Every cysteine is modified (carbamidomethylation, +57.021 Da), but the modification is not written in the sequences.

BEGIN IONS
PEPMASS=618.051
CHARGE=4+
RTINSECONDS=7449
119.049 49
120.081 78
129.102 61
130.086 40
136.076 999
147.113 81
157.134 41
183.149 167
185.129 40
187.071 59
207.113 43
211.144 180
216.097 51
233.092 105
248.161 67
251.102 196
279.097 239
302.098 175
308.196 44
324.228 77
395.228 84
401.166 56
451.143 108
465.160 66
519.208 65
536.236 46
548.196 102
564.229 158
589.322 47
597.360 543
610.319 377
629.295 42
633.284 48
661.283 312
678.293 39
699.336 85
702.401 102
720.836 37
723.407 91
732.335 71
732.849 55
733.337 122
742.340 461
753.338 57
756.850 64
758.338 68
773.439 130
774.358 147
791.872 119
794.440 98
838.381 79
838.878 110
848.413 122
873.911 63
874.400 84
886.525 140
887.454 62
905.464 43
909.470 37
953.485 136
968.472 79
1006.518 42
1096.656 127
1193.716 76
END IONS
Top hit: YDADVPLIVPEVNPDAISQFTK, carrying a calcium ion in place of two protons (+37.947 Da) at an undetermined site
Certainty: 90%
Observed mass: 2468.175 Da
Fragment assignments: 136.08 (Y immonium); 742.34 (y13²⁺); 610.32 (y5); 661.28 (b6); 279.10 (b2); 251.10 (a2); 211.14 (internal-PL); 302.10 (internal-DAD); 183.15 (internal-PL-CO); 564.23 (b5); 953.49 (y17²⁺); 733.34 (y13-H2O²⁺); 848.41 (y15²⁺); 791.87 (y14²⁺); 794.44 (y7); 723.41 (y6); 395.23 (y3); 147.11 (y1); 120.08 (F immonium); 324.23 (internal-PLI); 248.16 (y2); 465.16 (b4); 887.45 (b8); 129.10 (y1-H2O); 187.07 (internal-DA); 401.17 (internal-DADV); 216.10 (internal-SQ); 633.28 (a6); 536.24 (a5); 1006.52 (y9); 157.13 (internal-AI-CO); 130.09 (y1-NH3); 185.13 (internal-AI); 909.47 (y8)

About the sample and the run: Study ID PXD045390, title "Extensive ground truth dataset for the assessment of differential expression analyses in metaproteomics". The peptides come from proteins digested with trypsin. MS2 spectra: HCD, acquired on Orbitrap Exploris 480.